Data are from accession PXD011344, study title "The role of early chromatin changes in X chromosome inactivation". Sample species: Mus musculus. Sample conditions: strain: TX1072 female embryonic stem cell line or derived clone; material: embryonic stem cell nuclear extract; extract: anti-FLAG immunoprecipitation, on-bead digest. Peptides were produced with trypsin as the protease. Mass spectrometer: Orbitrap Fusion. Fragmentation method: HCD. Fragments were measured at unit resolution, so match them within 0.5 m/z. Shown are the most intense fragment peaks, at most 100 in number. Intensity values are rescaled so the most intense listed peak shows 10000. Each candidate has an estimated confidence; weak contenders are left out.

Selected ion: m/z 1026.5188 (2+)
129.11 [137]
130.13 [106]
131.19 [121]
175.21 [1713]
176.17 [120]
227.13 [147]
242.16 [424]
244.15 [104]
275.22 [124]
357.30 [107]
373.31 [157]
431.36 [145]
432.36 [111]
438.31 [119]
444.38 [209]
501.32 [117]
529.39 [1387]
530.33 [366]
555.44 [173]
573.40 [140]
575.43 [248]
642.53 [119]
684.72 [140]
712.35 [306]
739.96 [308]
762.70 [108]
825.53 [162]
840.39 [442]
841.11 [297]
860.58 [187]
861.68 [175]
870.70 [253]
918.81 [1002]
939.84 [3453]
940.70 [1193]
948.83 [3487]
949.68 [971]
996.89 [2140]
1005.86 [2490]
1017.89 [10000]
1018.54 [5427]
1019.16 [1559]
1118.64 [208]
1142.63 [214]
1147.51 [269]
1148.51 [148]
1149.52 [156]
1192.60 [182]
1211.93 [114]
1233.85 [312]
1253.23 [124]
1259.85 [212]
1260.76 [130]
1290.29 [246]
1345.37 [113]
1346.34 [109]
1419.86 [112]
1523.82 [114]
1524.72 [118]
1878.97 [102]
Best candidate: SRLGDLYEEEMRELRR (very high, 99%)
PTMs: none
Molecular formula: C85H142N28O29S
Mass error: +0.6 ppm
Matched intensity: 41%
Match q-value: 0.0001
Protein's organism: Mus musculus
Ions assigned: [(175.21, "y1"), (444.38, "y3"), (573.40, "y4"), (1118.64, "y8"), (529.39, "b5"), (939.84, "b15++"), (712.35, "y5-NH3"), (1017.89, "p-H2O++"), (530.33, "b5 isotope")]